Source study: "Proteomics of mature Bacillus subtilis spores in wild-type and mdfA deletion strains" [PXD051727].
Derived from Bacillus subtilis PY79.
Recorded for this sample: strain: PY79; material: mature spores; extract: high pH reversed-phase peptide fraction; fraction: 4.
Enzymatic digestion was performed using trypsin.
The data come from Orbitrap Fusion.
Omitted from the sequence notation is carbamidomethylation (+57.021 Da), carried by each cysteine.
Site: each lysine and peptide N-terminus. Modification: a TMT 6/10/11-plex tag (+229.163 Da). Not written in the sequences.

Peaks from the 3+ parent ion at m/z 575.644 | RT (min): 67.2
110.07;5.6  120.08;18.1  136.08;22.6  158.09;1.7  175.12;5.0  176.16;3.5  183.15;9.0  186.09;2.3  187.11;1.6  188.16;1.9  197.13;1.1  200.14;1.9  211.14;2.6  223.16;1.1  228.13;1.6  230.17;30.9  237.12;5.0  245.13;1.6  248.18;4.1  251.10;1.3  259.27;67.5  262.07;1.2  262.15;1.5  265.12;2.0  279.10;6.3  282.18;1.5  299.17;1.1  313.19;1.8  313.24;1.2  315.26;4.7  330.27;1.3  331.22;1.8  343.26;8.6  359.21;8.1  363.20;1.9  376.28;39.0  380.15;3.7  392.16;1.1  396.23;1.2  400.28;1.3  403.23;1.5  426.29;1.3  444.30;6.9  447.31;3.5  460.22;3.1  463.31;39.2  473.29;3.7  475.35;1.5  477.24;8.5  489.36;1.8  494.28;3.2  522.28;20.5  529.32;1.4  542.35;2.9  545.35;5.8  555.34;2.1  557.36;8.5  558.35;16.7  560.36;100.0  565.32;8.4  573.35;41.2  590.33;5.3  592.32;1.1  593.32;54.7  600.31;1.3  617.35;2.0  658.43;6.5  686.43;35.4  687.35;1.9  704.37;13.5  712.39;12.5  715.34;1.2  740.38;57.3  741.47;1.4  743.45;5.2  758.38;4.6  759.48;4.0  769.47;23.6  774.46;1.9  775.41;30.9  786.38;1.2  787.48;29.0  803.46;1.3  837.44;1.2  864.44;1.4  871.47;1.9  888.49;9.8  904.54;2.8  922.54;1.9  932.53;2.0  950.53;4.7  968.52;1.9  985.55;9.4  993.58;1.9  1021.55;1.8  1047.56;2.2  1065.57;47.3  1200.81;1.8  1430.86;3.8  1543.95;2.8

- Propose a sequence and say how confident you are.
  {"EYAFPIANINTSR": "secure, 99%"}

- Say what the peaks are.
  {"120.08": "Imm-F", "136.08": "Imm-Y", "158.09": "y1-NH3", "175.12": "y1", "230.17": "tag ion", "245.13": "y2-NH3", "262.15": "y2", "282.18": "internal PIA", "299.17": "internal IAN", "331.22": "a1", "359.21": "b1", "363.20": "y3", "396.23": "internal PIAN", "460.22": "y4-NH3", "477.24": "y4", "494.28": "a2", "522.28": "b2", "565.32": "a3", "590.33": "y5", "593.32": "b3", "687.35": "y6-NH3", "704.37": "y6", "712.39": "a4", "740.38": "b4", "758.38": "y7-NH3", "775.41": "y7", "837.44": "b5", "871.47": "y8-NH3", "888.49": "y8", "968.52": "y9-NH3", "985.55": "y9"}

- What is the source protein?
  NADH dehydrogenase-like protein YumB (yumB, O05267), residues 123 to 135.